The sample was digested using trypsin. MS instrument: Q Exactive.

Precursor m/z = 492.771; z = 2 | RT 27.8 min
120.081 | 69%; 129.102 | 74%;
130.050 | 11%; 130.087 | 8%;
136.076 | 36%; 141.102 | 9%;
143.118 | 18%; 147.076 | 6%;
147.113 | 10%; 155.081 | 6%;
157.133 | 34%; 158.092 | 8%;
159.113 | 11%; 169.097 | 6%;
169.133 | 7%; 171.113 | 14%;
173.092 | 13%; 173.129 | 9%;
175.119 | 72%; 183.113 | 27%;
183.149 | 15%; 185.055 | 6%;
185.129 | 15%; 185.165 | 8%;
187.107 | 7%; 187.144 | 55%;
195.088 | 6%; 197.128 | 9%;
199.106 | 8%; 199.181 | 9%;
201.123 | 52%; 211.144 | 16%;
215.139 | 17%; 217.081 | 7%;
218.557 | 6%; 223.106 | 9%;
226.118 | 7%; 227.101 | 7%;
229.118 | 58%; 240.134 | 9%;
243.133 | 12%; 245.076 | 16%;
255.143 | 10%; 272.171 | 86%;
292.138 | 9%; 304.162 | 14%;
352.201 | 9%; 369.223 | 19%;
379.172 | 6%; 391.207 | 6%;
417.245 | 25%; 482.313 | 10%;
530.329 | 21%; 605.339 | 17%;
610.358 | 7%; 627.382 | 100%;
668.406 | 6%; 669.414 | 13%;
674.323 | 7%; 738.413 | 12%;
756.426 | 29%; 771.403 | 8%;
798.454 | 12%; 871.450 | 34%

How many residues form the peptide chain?
8 residues long.

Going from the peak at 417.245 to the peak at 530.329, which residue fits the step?
Spacing 113.084 -> leucine or isoleucine (L/I), residue mass 113.084.

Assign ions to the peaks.
175.119 → y1+
304.162 → y2+
417.245 → y3+
530.329 → y4+
627.382 → y5+
756.426 → y6+
871.450 → y7+
229.118 → b2+
158.092 → y1-NH3+
610.358 → y5-NH3+
738.413 → y6-H2O+
201.123 → a2+

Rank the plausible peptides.
1. IDEPLLER 99%

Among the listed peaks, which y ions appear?
y1, y2, y3, y4, y5, y6 and y7.

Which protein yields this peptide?
Tryptophan--tRNA ligase, cytoplasmic (AA0117_g11169, A0A4Q4N352, Alternaria alternata), residues 62 to 69 (not unique: other genes encoding it, 1).

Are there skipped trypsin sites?
No missed sites.

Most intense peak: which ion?
The ion y5+ gives the peak at m/z 627.382; it corresponds to the last 5 residues (PLLER), charge 1+.